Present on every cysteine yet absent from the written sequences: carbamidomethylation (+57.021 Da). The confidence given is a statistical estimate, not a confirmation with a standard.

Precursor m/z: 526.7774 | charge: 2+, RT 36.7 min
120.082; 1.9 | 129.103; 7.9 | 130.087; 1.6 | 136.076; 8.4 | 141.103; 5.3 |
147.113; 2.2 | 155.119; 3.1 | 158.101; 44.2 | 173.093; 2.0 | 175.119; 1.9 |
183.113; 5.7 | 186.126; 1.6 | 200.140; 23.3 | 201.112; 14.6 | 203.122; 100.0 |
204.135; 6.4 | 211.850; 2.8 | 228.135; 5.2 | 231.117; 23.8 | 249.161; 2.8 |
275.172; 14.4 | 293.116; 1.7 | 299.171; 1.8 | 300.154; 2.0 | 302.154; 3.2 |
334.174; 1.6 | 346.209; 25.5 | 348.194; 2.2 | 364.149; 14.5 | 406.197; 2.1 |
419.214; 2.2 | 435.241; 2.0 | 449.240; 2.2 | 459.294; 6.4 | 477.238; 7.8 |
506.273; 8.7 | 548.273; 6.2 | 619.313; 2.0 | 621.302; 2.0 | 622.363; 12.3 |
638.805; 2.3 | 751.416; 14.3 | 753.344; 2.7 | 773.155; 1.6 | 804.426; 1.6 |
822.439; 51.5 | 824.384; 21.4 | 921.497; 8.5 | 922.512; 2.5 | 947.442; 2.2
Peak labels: 147.113 [y1 +K] | 204.135 [y2 +G] | 275.172 [y3 +A] | 346.209 [y4 +A] | 459.294 [y5 +I] | 622.363 [y6 +Y] | 822.439 [y8 +AE] | 921.497 [y9 +V] | 231.117 [b2 +MV] | 302.154 [b3 +A] | 129.103 [y1-H2O] | 130.087 [y1-NH3] | 186.126 [y2-H2O] | 804.426 [y8-H2O] | 203.122 [a2] | 293.116 [internal EY] | 300.154 [internal VAE] | 348.194 [internal YIA] | 364.149 [internal AEY] | 406.197 [internal EYI] | 477.238 [internal AEYI] | 136.076 [immonium Y]
Peptide call: MVAEYIAAGK, 0.99
Mods: none
Theoretical neutral mass: 1051.5372 Da
Matched intensity: 62%
Cleavages seen: 9 of 9
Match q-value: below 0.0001
Species: Brucella abortus
Stretches of unproven order: none

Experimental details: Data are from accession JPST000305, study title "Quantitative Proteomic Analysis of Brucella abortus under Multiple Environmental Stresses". The biological material was derived from Brucella abortus. Experimental condition: strain: 104-M; material: cells. The protease here was trypsin. The data come from Q Exactive.